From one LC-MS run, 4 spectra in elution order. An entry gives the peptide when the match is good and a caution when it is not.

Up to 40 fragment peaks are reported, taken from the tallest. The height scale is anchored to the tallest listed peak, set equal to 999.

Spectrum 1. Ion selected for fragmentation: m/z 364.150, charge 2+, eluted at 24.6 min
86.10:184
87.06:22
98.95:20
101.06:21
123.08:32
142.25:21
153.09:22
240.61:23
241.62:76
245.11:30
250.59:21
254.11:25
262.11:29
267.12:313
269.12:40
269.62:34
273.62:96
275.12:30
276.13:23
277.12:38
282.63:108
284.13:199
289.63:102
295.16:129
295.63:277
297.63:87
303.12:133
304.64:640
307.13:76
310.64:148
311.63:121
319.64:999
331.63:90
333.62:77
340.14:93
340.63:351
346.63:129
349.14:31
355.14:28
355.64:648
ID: unidentified
Measured neutral mass: 726.285 Da

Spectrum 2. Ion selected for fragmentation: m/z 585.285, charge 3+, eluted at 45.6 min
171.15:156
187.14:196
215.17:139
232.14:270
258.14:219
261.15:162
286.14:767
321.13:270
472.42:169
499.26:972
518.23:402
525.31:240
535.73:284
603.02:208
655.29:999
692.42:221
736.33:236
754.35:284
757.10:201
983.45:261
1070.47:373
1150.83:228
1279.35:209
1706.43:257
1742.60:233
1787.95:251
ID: DGLALTLSNDVHGNDGR
Assignment confidence: 90%
Bonds covered: 7 of 16
Measured neutral mass: 1752.833 Da
Interpreted peaks:
| m/z | ion |
|---|---|
| 655.29 | y6 |
| 286.14 | b3 |
| 518.23 | y5 |
| 1070.47 | y10 |
| 535.73 | y10 2+ |
| 754.35 | y7 |
| 232.14 | y2 |
| 983.45 | y9 |
| 736.33 | y7-H2O |
| 258.14 | a3 |

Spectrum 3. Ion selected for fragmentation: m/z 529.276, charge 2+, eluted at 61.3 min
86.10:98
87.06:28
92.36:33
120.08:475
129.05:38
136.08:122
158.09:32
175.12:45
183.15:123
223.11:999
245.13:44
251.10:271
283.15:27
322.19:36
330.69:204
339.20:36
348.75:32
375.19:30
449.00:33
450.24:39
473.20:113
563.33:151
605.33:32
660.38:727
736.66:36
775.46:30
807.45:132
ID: SYFPIQFR
Assignment confidence: 99%
Bonds covered: 6 of 7
Measured neutral mass: 1056.537 Da
Interpreted peaks:
| m/z | ion |
|---|---|
| 223.11 | a2 |
| 660.38 | y5 |
| 120.08 | F immonium |
| 251.10 | b2 |
| 330.69 | y5 2+ |
| 563.33 | y4 |
| 807.45 | y6 |
| 136.08 | Y immonium |
| 86.10 | L/I immonium |
| 175.12 | y1 |
| 245.13 | int FP |
| 450.24 | y3 |
| 339.20 | int PIQ |
| 322.19 | y2 |
| 158.09 | y1-NH3 |

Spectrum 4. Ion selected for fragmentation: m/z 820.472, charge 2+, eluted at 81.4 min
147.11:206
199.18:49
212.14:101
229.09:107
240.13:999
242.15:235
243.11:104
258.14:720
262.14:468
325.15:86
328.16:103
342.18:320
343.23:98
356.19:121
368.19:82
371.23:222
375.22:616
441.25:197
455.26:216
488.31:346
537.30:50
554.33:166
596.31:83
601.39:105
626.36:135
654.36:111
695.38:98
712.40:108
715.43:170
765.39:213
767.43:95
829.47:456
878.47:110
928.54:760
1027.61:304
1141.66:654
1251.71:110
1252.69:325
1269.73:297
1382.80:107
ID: GSIIQNVVNNLIIDK
Assignment confidence: 99%
Bonds covered: 12 of 14
Measured neutral mass: 1638.929 Da
Interpreted peaks:
| m/z | ion |
|---|---|
| 240.13 | b3-H2O |
| 928.54 | y8 |
| 258.14 | b3 |
| 1141.66 | y10 |
| 375.22 | y3 |
| 262.14 | y2 |
| 829.47 | y7 |
| 488.31 | y4 |
| 1252.69 | y11-NH3 |
| 342.18 | int QNV |
| 1027.61 | y9 |
| 242.15 | int IQ |
| 371.23 | b4 |
| 455.26 | int IQNV |
| 147.11 | y1 |
| 441.25 | int QNVV |
| 715.43 | y6 |
| 626.36 | y11-H2O 2+ |
| 356.19 | int IQN |
| 1251.71 | y11-H2O |
| 712.40 | b7 |
| 229.09 | int NN |
| 1382.80 | y12 |
| 601.39 | y5 |
| 243.11 | int QN |
| 328.16 | int VNN |
| 343.23 | a4 |
| 695.38 | b7-NH3 |
| 596.31 | b6-NH3 |

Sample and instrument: The sample was obtained from Bombyx mori. About 1 mg of cocoon dissolved in 9 M lithium thiocyanate, trypsin digestion, peptides lyophilised and resuspended in 0.1% formic acid; EASY-nLC 1000 with EASY-Spray column, Q Exactive data-dependent top 20 MS/MS. The digestion used trypsin. MS instrument: Q Exactive | fragmentation: HCD.